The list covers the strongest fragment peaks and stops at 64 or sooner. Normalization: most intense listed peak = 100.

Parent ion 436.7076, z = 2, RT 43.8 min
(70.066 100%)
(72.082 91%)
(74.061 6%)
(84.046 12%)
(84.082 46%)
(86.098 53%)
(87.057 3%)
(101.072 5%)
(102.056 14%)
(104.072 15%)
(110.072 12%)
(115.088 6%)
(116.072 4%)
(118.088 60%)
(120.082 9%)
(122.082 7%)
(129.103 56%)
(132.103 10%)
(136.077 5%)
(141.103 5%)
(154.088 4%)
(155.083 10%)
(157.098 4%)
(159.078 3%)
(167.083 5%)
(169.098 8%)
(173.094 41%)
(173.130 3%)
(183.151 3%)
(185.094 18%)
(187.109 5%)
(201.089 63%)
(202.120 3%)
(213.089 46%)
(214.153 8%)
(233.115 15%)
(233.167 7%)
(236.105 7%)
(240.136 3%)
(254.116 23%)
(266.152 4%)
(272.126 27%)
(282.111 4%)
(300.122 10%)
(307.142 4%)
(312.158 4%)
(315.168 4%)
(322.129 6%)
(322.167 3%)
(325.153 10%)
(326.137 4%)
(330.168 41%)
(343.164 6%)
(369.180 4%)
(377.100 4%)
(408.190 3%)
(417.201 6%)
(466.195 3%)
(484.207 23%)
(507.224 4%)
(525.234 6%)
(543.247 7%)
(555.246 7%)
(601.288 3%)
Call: AEAPSSPDV
Reliability: 99%
PTMs: none; Molecular formula: C36H57N9O16; Calculated mass: 871.3923 Da; Cleavages seen: 7 of 8; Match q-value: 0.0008; Protein's organism: Homo sapiens; Order taken from the database: A1-E2
Peak annotations:
(70.066 100%) <imm P>
(72.082 91%) <imm V>
(74.061 6%) <?>
(84.046 12%) <imm E-H2O>
(84.082 46%) <?>
(86.098 53%) <?>
(87.057 3%) <?>
(101.072 5%) <?>
(102.056 14%) <imm E>
(104.072 15%) <?>
(110.072 12%) <?>
(115.088 6%) <?>
(116.072 4%) <?>
(118.088 60%) <y1>
(120.082 9%) <?>
(122.082 7%) <?>
(129.103 56%) <?>
(132.103 10%) <?>
(136.077 5%) <?>
(141.103 5%) <int(AP-CO)>
(154.088 4%) <?>
(155.083 10%) <?>
(157.098 4%) <int(PS-CO)>
(159.078 3%) <?>
(167.083 5%) <int(PS-H2O)>
(169.098 8%) <int(AP)>
(173.094 41%) <a2>
(173.130 3%) <?>
(183.151 3%) <?>
(185.094 18%) <int(PS)>
(187.109 5%) <?>
(201.089 63%) <b2>
(202.120 3%) <?>
(213.089 46%) <int(PD)>
(214.153 8%) <?>
(233.115 15%) <y2>
(233.167 7%) <?>
(236.105 7%) <?>
(240.136 3%) <?>
(254.116 23%) <b3-H2O>
(266.152 4%) <?>
(272.126 27%) <b3>
(282.111 4%) <int(SPD-H2O)>
(300.122 10%) <int(SPD)>
(307.142 4%) <?>
(312.158 4%) <y3-H2O>
(315.168 4%) <?>
(322.129 6%) <?>
(322.167 3%) <?>
(325.153 10%) <?>
(326.137 4%) <?>
(330.168 41%) <y3>
(343.164 6%) <int(APSS)>
(369.180 4%) <b4>
(377.100 4%) <?>
(408.190 3%) <?>
(417.201 6%) <y4>
(466.195 3%) <?>
(484.207 23%) <int(PSSPD)>
(507.224 4%) <?>
(525.234 6%) <b6-H2O>
(543.247 7%) <b6>
(555.246 7%) <?>
(601.288 3%) <y6>

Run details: This sample is of Homo sapiens origin. Take into account that no protease digestion was applied to these peptides. Precursors were fragmented using HCD; instrument: Q Exactive HF.